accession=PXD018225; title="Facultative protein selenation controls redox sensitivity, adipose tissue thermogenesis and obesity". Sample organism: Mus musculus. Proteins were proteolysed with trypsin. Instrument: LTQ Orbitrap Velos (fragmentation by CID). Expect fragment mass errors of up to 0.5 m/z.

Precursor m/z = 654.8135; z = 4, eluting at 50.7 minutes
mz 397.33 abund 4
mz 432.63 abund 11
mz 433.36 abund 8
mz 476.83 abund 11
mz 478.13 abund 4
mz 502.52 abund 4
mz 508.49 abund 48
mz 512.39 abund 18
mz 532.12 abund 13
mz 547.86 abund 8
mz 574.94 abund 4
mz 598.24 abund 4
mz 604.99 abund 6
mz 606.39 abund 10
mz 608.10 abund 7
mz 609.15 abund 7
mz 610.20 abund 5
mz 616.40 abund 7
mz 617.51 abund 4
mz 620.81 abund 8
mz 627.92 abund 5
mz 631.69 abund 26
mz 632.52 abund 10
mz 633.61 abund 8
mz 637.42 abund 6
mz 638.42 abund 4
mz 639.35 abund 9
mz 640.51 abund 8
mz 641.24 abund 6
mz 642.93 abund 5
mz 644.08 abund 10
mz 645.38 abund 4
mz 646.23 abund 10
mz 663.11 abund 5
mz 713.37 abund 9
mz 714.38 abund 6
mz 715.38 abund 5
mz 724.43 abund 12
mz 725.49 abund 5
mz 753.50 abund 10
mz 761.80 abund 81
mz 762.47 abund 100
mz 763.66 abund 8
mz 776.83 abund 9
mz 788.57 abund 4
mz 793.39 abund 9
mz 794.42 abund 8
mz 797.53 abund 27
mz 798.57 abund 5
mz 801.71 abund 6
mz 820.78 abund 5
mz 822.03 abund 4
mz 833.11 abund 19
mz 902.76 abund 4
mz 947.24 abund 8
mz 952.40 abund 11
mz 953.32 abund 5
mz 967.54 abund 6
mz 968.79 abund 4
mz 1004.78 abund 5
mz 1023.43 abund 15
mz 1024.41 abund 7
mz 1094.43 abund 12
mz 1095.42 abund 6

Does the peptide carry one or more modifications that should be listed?
Yes - a TMT 6/10/11-plex tag on the N-terminus and N-ethylmaleimide on C5.

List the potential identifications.
  [+229.1629]-FTMDC[+125.0477]AAPTIHVYEQHENR, 99%

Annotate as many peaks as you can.
* 761.80 = y12++
* 508.49 = y12+++
* 797.53 = y13++
* 631.69 = y15+++
* 833.11 = y14++
* 512.39 = b6++
* 1023.43 = b6
* 532.12 = y13+++
* 724.43 = b4
* 1094.43 = b7
* 952.40 = b5
* 476.83 = b5++
* 606.39 = y9++
* 713.37 = y11++
* 776.83 = b17+++
* 1024.41 = b6 M+1
* 967.54 = b14++
* 1095.42 = b7 M+1
* 725.49 = b4 M+1
* 953.32 = b5 M+1
* 478.13 = b2

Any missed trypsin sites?
No missed sites.

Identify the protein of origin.
ER membrane protein complex subunit 8 (Emc8, O70378), residues 129 to 147 (other genes whose proteins hold it: 1).